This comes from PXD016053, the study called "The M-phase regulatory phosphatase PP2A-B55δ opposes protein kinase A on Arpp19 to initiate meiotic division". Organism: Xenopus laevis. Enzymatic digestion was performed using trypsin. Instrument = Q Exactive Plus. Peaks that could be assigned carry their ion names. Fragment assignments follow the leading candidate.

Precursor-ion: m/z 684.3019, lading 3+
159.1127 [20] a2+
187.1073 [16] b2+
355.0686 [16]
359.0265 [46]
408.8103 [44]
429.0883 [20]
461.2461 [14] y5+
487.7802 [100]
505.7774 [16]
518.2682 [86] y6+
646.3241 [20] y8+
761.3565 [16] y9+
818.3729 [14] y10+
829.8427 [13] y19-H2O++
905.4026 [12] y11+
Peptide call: SVSTPSEAGSQDSGDGAGGASAR
Confidence in the match: very likely, 90%
Modified residues: none
Monoisotopic mass: 2049.8835 Da
Precursor error: +0.2 ppm
Cleavages seen: 7 of 22
Neutral mass: 2049.884 Da
Order not fixed by the main ion series: S1-V2, S3-D12, G16-A17, G19-R23